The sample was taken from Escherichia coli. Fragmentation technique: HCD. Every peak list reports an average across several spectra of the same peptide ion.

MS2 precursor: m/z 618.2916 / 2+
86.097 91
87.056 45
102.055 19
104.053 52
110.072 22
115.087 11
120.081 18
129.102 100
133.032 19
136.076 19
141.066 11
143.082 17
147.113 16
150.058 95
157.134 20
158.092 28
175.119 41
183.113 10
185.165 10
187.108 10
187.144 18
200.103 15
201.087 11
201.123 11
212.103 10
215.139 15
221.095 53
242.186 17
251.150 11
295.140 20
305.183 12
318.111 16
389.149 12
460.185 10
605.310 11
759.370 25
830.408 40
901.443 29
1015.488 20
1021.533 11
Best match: LKAEDMAAANAM (prob. 0.99)
Matched intensity: 55% | Backbone bonds with an ion: 6 of 11 | Protein's organism: Escherichia coli | Order not fixed by the main ion series: L1-K2, A3-A7
Ions assigned:
150.06,y1
86.10,imm(L/I)
221.10,y2
104.05,imm(M)
87.06,imm(N)
830.41,b8
901.44,b9
759.37,b7
1015.49,b10
102.06,imm(E)
143.08,int. AA
242.19,b2
318.11,y3-NH3
389.15,y4-NH3
115.09,int. AA-CO
201.09,int. AE
460.19,y5-NH3